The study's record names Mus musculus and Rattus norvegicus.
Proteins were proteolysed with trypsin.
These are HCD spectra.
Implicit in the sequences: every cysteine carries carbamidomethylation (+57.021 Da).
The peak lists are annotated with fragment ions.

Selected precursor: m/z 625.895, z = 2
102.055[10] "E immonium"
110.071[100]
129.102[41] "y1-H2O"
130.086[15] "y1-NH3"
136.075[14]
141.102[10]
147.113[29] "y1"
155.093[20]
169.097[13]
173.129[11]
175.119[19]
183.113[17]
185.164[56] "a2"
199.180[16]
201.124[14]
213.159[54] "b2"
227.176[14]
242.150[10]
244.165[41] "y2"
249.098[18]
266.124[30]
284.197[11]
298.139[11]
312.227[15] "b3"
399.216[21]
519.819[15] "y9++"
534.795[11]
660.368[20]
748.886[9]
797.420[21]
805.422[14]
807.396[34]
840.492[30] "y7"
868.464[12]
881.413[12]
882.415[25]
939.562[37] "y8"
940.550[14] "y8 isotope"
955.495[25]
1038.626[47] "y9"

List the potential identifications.
VIVVTIRPEPK
Posterior probability: 0.99
Likely interfering peptide: HQLLEADISAHEDRLK (3+), giving b2 = 266.124, y5 = 660.368, y6 = 797.420, b7 = 807.396, y7 = 868.464, y8 = 955.495